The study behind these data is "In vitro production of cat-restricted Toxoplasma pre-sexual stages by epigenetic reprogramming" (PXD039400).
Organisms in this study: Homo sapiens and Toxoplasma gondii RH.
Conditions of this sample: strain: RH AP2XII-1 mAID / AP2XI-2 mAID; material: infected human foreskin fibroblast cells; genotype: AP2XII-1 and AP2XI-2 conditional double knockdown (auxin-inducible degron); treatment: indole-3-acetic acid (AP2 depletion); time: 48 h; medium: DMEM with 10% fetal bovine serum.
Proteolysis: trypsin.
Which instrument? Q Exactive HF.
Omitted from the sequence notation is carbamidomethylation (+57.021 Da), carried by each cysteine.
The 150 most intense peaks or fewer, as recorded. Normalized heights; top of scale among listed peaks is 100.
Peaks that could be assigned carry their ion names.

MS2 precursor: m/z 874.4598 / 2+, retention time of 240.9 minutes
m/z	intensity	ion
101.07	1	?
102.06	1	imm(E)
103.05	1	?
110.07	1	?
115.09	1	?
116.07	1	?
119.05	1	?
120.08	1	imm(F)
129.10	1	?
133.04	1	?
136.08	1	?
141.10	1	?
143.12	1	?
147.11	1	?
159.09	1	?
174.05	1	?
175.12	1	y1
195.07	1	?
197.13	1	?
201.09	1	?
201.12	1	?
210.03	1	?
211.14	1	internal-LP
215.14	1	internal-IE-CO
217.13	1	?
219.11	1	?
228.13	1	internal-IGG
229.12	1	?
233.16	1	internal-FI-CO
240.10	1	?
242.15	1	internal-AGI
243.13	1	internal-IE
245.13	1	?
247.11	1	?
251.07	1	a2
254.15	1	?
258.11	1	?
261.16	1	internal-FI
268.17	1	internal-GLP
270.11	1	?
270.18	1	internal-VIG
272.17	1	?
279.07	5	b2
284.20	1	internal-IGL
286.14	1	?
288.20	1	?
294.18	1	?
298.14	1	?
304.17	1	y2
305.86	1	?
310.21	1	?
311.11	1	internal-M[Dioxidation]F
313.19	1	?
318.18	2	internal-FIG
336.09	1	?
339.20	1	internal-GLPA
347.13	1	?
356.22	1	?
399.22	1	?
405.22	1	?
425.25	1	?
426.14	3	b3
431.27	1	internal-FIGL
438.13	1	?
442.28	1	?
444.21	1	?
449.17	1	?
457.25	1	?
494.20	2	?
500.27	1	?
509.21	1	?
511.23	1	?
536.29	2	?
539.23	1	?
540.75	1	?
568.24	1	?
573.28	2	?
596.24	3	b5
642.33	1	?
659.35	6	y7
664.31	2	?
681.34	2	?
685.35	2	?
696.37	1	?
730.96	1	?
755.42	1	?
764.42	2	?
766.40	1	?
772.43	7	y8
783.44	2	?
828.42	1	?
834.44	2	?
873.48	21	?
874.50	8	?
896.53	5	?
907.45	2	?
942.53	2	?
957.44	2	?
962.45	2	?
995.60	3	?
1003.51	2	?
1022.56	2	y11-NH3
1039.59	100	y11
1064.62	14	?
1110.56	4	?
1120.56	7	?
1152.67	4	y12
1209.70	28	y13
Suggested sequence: DM[Dioxidation]FIGLPAVIGGAGIER, fairly confident
Modifications: dioxidation on M2
Formula: C77H126N20O24S
Theoretical neutral mass: 1746.8975 Da
Precursor mass error: +4.3 ppm
From protein: L-lactate dehydrogenase (BN1205_023290, A0A0F7UY31)
Protein's organism: Toxoplasma gondii
Observed mass: 1746.905 Da
Order taken from the database: D1-M2, P7-V9, G11-I15